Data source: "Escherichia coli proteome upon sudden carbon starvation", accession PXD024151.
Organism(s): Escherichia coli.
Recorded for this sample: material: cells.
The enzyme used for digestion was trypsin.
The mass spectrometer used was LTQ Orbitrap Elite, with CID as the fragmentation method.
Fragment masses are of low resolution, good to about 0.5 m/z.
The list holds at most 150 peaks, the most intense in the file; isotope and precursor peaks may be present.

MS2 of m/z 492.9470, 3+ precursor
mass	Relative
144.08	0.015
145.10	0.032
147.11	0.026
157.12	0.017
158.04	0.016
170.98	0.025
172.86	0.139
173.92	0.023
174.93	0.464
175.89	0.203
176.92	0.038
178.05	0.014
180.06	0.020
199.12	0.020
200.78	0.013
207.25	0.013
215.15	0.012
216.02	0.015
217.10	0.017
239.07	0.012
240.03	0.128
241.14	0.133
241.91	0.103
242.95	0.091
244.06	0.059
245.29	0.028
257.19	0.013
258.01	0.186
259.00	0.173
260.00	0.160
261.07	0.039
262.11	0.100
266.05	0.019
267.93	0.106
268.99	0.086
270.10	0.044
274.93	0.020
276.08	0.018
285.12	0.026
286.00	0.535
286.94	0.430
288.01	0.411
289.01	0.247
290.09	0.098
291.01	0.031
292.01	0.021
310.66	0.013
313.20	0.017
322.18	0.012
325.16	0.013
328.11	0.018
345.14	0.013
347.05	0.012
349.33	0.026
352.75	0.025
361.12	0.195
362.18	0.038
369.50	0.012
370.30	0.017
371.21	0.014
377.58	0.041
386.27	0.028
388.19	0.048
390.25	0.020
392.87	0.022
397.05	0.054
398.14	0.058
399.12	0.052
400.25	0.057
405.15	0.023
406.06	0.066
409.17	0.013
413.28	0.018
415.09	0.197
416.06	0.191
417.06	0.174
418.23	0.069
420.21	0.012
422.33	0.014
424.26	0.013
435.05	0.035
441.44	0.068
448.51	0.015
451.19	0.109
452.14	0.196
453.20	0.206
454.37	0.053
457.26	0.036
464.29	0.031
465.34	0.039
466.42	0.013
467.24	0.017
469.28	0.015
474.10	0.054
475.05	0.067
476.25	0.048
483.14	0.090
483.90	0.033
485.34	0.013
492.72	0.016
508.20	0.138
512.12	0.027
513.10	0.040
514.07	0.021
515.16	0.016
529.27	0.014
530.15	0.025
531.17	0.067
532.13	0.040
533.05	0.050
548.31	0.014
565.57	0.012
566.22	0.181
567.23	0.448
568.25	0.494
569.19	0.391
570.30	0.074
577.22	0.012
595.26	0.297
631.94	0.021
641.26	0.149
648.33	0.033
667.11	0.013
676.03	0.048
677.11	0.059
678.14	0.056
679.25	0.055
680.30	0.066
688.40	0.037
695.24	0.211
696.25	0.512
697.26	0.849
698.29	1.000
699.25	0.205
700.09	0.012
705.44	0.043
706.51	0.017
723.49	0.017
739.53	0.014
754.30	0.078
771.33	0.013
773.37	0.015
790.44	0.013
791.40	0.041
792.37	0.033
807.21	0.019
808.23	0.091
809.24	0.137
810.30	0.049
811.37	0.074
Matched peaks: 174.93 -> y1, 262.11 -> y2, 361.12 -> y3, 483.14 -> y8 2+, 508.20 -> y4, 595.26 -> y5, 641.26 -> b6, 754.30 -> b7
Top candidate: KAQIAELQSFVSR (probable)
Elemental formula: C65H109N19O20
Matched intensity: 11%
Bond coverage: 8 of 12
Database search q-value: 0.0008
Protein: Probable ATP-binding protein YbiT (ybiT, P0A9U5)
Residues: 259-271
Taxon: Escherichia coli
Order taken from the database: K1-A5